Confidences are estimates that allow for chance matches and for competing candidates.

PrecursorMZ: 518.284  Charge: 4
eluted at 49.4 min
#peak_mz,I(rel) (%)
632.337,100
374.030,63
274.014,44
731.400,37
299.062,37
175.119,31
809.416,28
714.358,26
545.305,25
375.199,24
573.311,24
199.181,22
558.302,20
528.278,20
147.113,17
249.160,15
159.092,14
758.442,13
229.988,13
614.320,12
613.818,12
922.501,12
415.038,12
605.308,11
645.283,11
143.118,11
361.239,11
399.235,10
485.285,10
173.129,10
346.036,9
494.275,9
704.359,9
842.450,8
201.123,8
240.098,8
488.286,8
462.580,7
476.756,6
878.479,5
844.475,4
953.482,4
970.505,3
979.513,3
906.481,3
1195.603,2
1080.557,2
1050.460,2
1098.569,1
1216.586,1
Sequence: RIEEWKQQQLVSGLAER, 99%
Bonds covered: 13 of 16; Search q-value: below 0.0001; From protein: Formin-binding protein 4 (Fnbp4, Q6ZQ03); Position in protein: 991-1007; Neutral mass: 2069.107 Da; Residues the ladder does not order: R1-E3, A15-E16
What each peak is: 159.092 is imm(W); 175.119 is y1; 375.199 is y3; 399.235 is b3; 476.756 is b7-H2O++; 488.286 is y4; 528.278 is b4; 545.305 is y5; 605.308 is b9-NH3++; 613.818 is b9++; 614.320 is y6-H2O; 632.337 is y6; 714.358 is b5; 731.400 is y7; 842.450 is b6; 953.482 is b7-NH3; 970.505 is b7; 1080.557 is b8-H2O; 1098.569 is b8

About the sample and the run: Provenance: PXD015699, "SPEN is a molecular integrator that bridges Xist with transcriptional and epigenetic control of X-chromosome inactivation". The sample was sourced from Mus musculus. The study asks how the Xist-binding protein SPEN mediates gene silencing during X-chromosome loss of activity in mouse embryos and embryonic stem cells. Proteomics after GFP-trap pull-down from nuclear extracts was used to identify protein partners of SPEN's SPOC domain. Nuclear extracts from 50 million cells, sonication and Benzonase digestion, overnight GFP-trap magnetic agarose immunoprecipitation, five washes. Sample details: material: nuclear extract; extract: GFP-trap immunoprecipitate. The digestion used trypsin. Mass spectrometer: Q Exactive HF-X. Fragmentation method: HCD.